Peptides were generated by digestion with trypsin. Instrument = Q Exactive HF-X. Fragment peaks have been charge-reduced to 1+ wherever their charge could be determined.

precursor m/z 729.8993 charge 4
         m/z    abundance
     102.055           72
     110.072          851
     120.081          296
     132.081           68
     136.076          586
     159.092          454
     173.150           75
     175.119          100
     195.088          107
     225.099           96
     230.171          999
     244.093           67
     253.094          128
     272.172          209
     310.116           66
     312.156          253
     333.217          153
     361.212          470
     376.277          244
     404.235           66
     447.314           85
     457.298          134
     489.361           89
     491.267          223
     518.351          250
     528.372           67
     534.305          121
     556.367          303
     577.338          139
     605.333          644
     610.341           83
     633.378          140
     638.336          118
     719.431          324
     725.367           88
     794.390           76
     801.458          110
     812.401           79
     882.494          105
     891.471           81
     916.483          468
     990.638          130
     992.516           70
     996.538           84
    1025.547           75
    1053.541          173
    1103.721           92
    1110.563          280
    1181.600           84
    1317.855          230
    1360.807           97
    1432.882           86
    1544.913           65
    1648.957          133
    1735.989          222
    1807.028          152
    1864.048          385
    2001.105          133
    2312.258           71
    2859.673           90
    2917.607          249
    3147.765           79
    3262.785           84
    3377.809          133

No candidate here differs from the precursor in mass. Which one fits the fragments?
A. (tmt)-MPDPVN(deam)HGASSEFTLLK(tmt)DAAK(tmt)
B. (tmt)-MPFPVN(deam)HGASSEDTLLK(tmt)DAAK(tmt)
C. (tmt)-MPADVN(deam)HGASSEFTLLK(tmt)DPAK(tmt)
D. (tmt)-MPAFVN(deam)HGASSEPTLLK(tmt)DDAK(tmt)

Choose B, (tmt)-MPFPVN(deam)HGASSEDTLLK(tmt)DAAK(tmt).

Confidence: very high
Fragment annotation:
102.055  imm. E
110.072  imm. H
120.081  imm. F
195.088  internal HG
225.099  internal N(deam)H-CO
230.171  tag ion
253.094  internal N(deam)H
310.116  internal N(deam)HG
312.156  internal PVN(deam)
333.217  a1
361.212  b1
376.277  y1
447.314  y2
518.351  y3
577.338  a3
605.333  b3
633.378  y4
801.458  b5
916.483  b6
990.638  y5
1025.547  a7
1053.541  b7
1103.721  y6
1110.563  b8
1181.600  b9
1317.855  y8
1432.882  y9
1648.957  y11
1735.989  y12
1807.028  y13
1864.048  y14
2001.105  y15
2312.258  y18